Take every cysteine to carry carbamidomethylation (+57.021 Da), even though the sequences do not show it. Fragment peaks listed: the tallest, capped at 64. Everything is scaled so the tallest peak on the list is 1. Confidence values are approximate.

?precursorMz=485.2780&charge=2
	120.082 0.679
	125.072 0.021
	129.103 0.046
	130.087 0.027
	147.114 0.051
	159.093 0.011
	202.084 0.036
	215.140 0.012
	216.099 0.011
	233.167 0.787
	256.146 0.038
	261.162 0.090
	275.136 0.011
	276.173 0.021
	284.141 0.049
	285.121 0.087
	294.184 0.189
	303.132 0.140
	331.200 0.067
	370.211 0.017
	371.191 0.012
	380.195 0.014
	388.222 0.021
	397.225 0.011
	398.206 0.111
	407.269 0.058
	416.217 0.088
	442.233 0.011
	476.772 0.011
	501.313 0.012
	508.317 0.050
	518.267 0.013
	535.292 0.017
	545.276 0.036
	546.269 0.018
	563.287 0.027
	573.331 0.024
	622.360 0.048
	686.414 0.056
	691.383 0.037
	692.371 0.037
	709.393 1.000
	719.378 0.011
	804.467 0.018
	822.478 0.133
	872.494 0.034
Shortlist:
  FISNTLFK [99%]
Calculated mass: 968.5331 Da; Precursor error: +8.6 ppm; Bonds covered: 7 of 7; Protein: Coiled-coil domain-containing protein 6 (CCDC6, Q16204); Protein positions: 111-118; Order taken from the database: none
Fragment matches:
  147.114 y1
  294.184 y2
  407.269 y3
  508.317 y4
  622.360 y5
  709.393 y6
  822.478 y7
  261.162 b2
  563.287 b5
  129.103 y1-H2O
  130.087 y1-NH3
  276.173 y2-H2O
  691.383 y6-H2O
  692.371 y6-NH3
  804.467 y7-H2O
  545.276 b5-H2O
  233.167 a2
  535.292 a5
  202.084 SN internal
  215.140 TL internal
  216.099 NT internal
  285.121 SNT-H2O internal
  303.132 SNT internal
  416.217 ISNT internal
  120.082 imm F

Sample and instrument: Derived from Homo sapiens. Fragmentation type: HCD.